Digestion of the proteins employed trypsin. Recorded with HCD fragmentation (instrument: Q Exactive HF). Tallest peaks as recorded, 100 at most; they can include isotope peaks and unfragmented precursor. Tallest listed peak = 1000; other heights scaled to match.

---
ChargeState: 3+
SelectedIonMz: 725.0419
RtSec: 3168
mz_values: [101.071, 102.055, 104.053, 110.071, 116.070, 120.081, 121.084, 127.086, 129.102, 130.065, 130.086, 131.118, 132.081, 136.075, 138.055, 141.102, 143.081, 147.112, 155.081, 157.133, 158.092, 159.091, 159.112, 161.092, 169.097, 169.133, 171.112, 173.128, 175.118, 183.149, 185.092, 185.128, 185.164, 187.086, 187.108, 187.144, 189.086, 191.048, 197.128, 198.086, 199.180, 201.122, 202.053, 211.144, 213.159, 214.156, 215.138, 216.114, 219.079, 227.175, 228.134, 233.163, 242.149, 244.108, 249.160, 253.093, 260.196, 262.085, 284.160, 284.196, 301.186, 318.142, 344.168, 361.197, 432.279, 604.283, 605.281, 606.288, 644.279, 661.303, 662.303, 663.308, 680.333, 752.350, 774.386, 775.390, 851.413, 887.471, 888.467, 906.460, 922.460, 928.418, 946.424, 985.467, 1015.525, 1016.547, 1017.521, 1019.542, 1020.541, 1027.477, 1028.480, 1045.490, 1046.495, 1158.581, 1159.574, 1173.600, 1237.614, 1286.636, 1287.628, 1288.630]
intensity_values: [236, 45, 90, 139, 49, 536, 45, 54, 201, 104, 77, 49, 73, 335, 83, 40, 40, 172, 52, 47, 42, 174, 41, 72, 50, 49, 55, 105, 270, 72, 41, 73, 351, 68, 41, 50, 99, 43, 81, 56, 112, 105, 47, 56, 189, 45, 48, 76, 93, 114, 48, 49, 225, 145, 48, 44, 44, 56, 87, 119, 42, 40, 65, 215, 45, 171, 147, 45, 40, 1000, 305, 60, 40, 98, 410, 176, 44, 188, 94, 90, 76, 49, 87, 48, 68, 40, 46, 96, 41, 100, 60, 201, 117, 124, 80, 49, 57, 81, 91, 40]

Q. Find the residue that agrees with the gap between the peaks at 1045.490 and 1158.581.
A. For a gap of 113.091, the match is leucine or isoleucine (L/I), with residue mass 113.084.

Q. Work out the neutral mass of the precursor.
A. Mass (neutral) 2172.104 Da, computed as (m/z − 1.00728) × 3.

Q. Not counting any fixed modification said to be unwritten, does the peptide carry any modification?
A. No, none to report.

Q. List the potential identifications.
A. TSLAAYHDSVLQLLGGGEWR
Certainty: secure

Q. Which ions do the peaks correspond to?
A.
| m/z | ion |
|---|---|
| 101.071 | imm(Q) |
| 102.055 | imm(E) |
| 110.071 | imm(H) |
| 136.075 | imm(Y) |
| 143.081 | internal AA |
| 157.133 | internal LA-28 |
| 158.092 | y1-17 |
| 159.091 | imm(W) |
| 159.112 | internal SV-28 |
| 161.092 | a2 |
| 169.097 | internal SV-18 |
| 171.112 | internal LG |
| 173.128 | internal SL-28 |
| 175.118 | y1 |
| 185.128 | internal LA |
| 185.164 | internal VL-28 |
| 187.108 | internal SV |
| 189.086 | b2 |
| 199.180 | internal LL-28 |
| 201.122 | internal SL |
| 213.159 | internal VL |
| 214.156 | internal LQ-28 |
| 227.175 | internal LL |
| 228.134 | internal LGG |
| 242.149 | internal LQ |
| 253.093 | internal HD |
| 284.160 | b3-18 |
| 284.196 | internal LLG |
| 344.168 | y2-17 |
| 361.197 | y2 |
| 604.283 | y5 |
| 644.279 | y6-17 |
| 661.303 | y6 |
| 662.303 | y6+i |
| 663.308 | y6+2i |
| 774.386 | y7 |
| 775.390 | y7+i |
| 887.471 | y8 |
| 888.467 | y8+i |
| 928.418 | b9-18 |
| 946.424 | b9 |
| 1015.525 | y9 |
| 1027.477 | b10-18 |
| 1028.480 | b10-18+i |
| 1045.490 | b10 |
| 1046.495 | b10+i |
| 1158.581 | b11 |
| 1286.636 | b12 |
| 1287.628 | b12+i |
| 1288.630 | b12+2i |

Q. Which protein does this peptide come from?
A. ABC transporter domain-containing protein (PCOR1329_LOCUS62462, A0ABN9W1P1, Prorocentrum cordatum), residues 558 to 577.

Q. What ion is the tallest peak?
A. m/z 661.303 is labelled y6, which refers to the last 6 residues (GGGEWR), charge 1+.